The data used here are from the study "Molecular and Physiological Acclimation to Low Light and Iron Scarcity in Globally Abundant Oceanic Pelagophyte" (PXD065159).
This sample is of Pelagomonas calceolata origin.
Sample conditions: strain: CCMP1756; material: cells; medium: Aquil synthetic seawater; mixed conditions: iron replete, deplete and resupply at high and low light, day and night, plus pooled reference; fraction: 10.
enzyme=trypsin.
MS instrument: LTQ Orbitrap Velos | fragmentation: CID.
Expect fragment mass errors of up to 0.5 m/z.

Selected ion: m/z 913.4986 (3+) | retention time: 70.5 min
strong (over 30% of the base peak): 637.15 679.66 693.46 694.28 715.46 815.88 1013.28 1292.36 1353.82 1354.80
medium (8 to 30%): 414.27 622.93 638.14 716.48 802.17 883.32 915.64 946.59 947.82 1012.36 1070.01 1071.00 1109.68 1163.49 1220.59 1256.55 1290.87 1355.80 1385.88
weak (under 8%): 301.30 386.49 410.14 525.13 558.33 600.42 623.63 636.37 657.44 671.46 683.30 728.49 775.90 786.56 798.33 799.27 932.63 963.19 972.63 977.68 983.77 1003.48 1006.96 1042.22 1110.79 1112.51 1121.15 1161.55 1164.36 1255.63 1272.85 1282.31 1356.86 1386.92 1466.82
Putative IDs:
- [TMT6plex]-ALWDAEK[TMT6plex]IPFYMSAGTVQPR, probability 99%
Modifications: a TMT 6/10/11-plex tag on the N-terminus and a TMT 6/10/11-plex tag on K7
Elemental formula: C121[13C]8H198N28[15N]2O33S
Error: +2.6 ppm
Share of listed intensity explained: 54%
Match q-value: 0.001
Protein: Uncharacterized protein (PCAL00307_LOCUS15671, A0A7S4A0M7)
Protein positions: 470-489
Species: Pelagomonas calceolata
Stretches of unproven order: W3-D4, M12-S13, G15-R20
Annotation:
301.30 b1
386.49 a2
414.27 b2
637.15 b7^2
657.44 y6
693.46 b8^2
715.46 b4
716.48 b4 iso1
728.49 y7
786.56 b5
815.88 b10^2
915.64 b6
946.59 y9
1012.36 y16^2
1070.01 y17^2 or b15^2
1109.68 y10
1110.79 y10 iso1
1163.49 y18^2
1256.55 y11
1272.85 b7
1353.82 y12
1354.80 y12 iso1
1385.88 b8
1386.92 b8 iso1
1466.82 y13